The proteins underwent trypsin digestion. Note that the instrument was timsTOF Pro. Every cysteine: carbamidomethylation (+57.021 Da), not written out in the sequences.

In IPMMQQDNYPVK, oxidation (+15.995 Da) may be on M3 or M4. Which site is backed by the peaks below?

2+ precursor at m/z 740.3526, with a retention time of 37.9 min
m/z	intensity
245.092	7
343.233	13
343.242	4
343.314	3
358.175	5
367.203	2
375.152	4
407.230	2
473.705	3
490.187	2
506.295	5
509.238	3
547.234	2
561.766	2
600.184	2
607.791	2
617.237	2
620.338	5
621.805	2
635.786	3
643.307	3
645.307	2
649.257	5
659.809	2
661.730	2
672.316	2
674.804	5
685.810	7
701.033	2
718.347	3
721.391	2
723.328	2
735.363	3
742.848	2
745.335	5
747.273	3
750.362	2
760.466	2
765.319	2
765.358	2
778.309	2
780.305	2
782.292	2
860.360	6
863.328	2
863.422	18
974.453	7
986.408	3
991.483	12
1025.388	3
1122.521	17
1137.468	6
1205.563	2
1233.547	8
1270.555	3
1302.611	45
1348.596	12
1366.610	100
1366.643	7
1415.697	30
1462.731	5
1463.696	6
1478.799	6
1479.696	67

IPM(+15.99)MQQDNYPVK, with M3 as the site. Agreement with b3 at 358.175, y9^2 at 561.766 and y9 at 1122.521 is found for M3 but not for M4.

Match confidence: 99%
Fragment matches: y3 at 343.23 | b3 at 358.18 | y4 at 506.30 | y9^2 at 561.77 | y5 at 620.34 | y11-18^2 at 674.80 | y6 at 735.36 | b6 at 745.34 | internal PM(+15.99)MQQD at 747.27 | b7 at 860.36 | y7 at 863.42 | y8-17 at 974.45 | y8 at 991.48 | y9 at 1122.52 | b9 at 1137.47 | y10-64 at 1205.56 | y11-64 at 1302.61 | y11-18 at 1348.60 | y11 at 1366.61 | precursor at 1479.70